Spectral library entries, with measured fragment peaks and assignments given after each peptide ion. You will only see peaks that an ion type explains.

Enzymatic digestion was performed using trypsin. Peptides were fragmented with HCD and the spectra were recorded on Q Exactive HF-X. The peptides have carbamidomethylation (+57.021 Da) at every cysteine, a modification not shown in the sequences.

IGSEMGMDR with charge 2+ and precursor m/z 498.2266
[102.057:15] (immonium E),
[143.120:19] (a2),
[171.115:35] (b2),
[175.122:31] (y1),
[478.215:43] (y4),
[609.258:49] (y5),
[738.302:19] (y6),
[825.336:47] (y7),
[882.356:100] (y8)
Reliability: 99%

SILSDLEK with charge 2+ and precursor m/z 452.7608
[129.104:8] (y1-H2O),
[130.089:2] (y1-NH3),
[147.115:4] (y1),
[173.131:100] (a2),
[199.183:4] (int(IL-CO)),
[201.126:21] (b2),
[227.178:2] (int(IL)),
[229.122:2] (int(DL)),
[243.137:2] (int(LE)),
[258.149:3] (y2-H2O),
[276.159:5] (y2),
[298.144:2] (int(LSD-H2O)),
[316.156:7] (int(LSD)),
[389.245:6] (y3),
[401.244:4] (b4),
[429.239:2] (int(ILSD)),
[445.199:4] (int(SDLE)),
[504.274:4] (y4),
[591.307:16] (y5),
[686.381:3] (y6-H2O),
[704.393:51] (y6)
Reliability: 99%

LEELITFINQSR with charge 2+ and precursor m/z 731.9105
[102.057:8] (immonium E),
[120.083:56] (immonium F),
[175.122:31] (y1),
[215.142:40] (a2),
[243.137:68] (b2),
[372.182:60] (b3),
[457.274:11] (a4),
[485.268:24] (b4),
[617.344:22] (y5),
[764.415:29] (y6),
[865.467:100] (y7),
[960.548:9] (y8-H2O),
[978.551:43] (y8),
[1091.642:14] (y9),
[1220.676:14] (y10)
Reliability: 99%